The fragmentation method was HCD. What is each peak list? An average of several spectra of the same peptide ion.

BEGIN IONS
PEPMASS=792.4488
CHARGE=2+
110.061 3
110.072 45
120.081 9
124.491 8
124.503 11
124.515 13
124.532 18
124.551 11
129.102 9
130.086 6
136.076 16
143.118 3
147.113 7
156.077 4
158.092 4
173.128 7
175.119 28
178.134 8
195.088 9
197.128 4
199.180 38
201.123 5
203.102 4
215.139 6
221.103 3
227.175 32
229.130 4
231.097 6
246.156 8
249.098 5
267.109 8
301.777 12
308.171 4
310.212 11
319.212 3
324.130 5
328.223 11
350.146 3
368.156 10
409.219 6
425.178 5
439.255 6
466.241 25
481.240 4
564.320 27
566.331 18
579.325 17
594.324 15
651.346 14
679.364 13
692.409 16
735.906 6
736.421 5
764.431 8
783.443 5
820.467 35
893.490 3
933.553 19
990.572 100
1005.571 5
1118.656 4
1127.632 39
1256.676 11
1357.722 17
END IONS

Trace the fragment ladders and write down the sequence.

Precursor m/z 792.4488 at 2+ works out to 1582.883 Da neutral mass.

Beginning at water plus a proton (19.018), read the y ions from the C-terminus:
y1 175.119: +156.101 = R
y2 246.156: +71.037 = A
y3 409.219: +163.063 = Y
y4 466.241: +57.022 = G
y5 579.325: +113.084 = L/I
y6 692.409: +113.084 = L/I
y7 820.467: +128.058 = Q
y8 933.553: +113.086 = L/I
y9 990.572: +57.019 = G
y10 1127.632: +137.060 = H
y11 1256.676: +129.044 = E
y12 1357.722: +101.046 = T
The gap from the last y ion to the whole peptide (MH+) is 226.17, which corresponds to tentatively L/I + L/I

b series (read from the N-terminus; start 1.007, a proton):
b2 227.175: +226.168 = tentatively L/I + L/I
b3 328.223: +101.048 = T
b5 594.324: +266.101 = a gap, perhaps E + H
b6 651.346: +57.022 = G
b7 764.431: +113.085 = L/I
b9 1005.571: +241.140 = a gap, perhaps L/I + Q
b10 1118.656: +113.085 = L/I

Together the steps give <226.168>TEHGLQLLGYAR, with each open stretch written as its mass. L is written for L/I.

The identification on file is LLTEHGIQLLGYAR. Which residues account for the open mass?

226.168 = LL (calculated 226.168)
Peptide mass: 1582.883 Da (calculated).

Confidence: very high, 99%
Peaks accounted for:
110.07,immonium H
136.08,immonium Y
158.09,y1-NH3
175.12,y1
195.09,int(HG)
197.13,int(LT-H2O)
199.18,a2
203.10,int(TE-CO)
215.14,int(LT)
227.18,b2
229.13,y2-NH3
231.10,int(TE)
246.16,y2
249.10,int(EH-H2O)
267.11,int(EH)
308.17,int(HGI)
310.21,b3-H2O
324.13,int(EHG)
328.22,b3
350.15,int(TEH-H2O)
368.16,int(TEH)
409.22,y3
425.18,int(TEHG)
439.26,b4-H2O
466.24,y4
481.24,int(LTEH)
564.32,y10 2+
566.33,a5
579.33,y5
594.32,b5
651.35,b6
679.36,y12 2+
692.41,y6
735.91,y13 2+
764.43,b7
783.44,prec-H2O 2+
820.47,y7
933.55,y8
990.57,y9
1005.57,b9
1118.66,b10
1127.63,y10
1256.68,y11
1357.72,y12